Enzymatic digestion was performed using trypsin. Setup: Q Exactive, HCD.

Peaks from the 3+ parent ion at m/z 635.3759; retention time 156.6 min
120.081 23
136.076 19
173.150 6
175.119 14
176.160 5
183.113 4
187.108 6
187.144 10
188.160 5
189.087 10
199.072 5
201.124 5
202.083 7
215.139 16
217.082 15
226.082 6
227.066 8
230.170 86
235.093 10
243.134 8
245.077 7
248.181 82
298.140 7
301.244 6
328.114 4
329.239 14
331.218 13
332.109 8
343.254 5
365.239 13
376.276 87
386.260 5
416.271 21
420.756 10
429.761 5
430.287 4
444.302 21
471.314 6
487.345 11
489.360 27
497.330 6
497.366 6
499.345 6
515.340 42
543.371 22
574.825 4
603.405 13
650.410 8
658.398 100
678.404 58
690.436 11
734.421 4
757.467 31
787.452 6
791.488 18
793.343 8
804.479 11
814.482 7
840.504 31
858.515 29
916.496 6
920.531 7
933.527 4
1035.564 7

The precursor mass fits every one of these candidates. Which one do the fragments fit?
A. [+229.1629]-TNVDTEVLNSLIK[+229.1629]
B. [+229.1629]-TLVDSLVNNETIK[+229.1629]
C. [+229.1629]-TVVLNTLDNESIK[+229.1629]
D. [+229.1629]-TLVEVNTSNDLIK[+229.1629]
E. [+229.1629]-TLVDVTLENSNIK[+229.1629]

Final answer: E, [+229.1629]-TLVDVTLENSNIK[+229.1629].

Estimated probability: 0.99
What each peak is:
- 230.17: tag ion
- 331.22: b1
- 376.28: y1
- 444.30: b2
- 489.36: y2
- 543.37: b3
- 603.41: y3
- 658.40: b4
- 690.44: y4
- 757.47: b5
- 787.45: y12^2+
- 804.48: y5
- 840.50: b6-H2O
- 858.52: b6
- 916.50: y6-NH3
- 933.53: y6